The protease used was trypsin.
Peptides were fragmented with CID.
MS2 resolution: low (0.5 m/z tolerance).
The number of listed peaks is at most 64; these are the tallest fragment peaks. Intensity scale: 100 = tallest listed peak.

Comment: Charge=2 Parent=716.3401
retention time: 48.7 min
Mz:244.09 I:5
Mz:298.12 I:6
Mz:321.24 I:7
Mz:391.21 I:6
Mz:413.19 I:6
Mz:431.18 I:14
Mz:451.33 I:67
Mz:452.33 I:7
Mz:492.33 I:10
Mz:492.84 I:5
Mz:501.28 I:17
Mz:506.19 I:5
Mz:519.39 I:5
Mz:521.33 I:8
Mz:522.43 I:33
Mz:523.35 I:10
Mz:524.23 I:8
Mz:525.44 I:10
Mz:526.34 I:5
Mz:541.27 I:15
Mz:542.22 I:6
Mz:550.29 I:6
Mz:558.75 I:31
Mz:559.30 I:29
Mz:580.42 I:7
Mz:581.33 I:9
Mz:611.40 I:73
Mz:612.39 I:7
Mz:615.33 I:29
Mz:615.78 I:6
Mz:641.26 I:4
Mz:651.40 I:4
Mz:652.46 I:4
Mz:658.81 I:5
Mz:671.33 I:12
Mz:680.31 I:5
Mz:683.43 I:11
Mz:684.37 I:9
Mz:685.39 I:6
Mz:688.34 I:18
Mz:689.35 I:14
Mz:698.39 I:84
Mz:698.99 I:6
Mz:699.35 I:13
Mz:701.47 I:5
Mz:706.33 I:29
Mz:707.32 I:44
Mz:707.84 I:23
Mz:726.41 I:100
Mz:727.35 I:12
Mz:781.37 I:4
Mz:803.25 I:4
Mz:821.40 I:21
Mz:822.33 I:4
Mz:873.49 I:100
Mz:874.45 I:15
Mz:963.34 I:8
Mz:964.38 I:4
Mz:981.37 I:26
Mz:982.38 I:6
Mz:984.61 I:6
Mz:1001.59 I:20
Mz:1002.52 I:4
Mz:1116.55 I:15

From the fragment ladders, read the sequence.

A neutral mass of 1430.666 Da follows from the precursor at m/z 716.3401 with charge 2+.

Reading from the C-terminal end, the y series starts at water plus a proton (19.018):
y1 451.33: +432.31 = K(+304.21)
y2 611.40: +160.07 = C(+57.02)
y3 726.41: +115.01 = D
y4 873.49: +147.08 = F
y5 1001.59: +128.10 = Q
y6 1116.55: +114.96 = D
From: last y ion; to: whole peptide (MH+); difference: 315.12 = a gap consistent with E + W

Reading from the N-terminal end, the b series starts at a proton (1.007):
b(n) 431.18: +430.17 = a stretch that the mass alone does not identify
b(n) 559.30: +128.12 = Q
b(n) 706.33: +147.03 = F
b(n) 821.40: +115.07 = D
b(n) 981.37: +159.97 = C(+57.02)
MH+ - H2O - last b ion: 432.29 = K(+304.21)

Sequence with mass gaps: [gap 315.12]DQFDC(+57.02)K(+304.21).

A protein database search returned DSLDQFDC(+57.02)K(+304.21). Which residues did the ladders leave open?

DSL weighs 315.143, for the gap of 315.12.
Total: 1430.667 Da calculated, 1430.666 Da from the precursor.

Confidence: confident, 99%
Peak annotations:
451.33  y1
611.40  y2
726.41  y3
873.49  y4
1001.59  y5
501.28  y5++
1116.55  y6
558.75  y6++
615.33  y7++
658.81  y8++
431.18  b4
559.30  b5
706.33  b6
821.40  b7
981.37  b8
492.33  y5-H2O++
298.12  b3-H2O
413.19  b4-H2O
541.27  b5-H2O
688.34  b6-H2O
803.25  b7-H2O
963.34  b8-H2O
707.32  precursor-H2O++
452.33  y1 13C
612.39  y2 13C
727.35  y3 13C
822.33  b7 13C
874.45  y4 13C
982.38  b8 13C
1002.52  y5 13C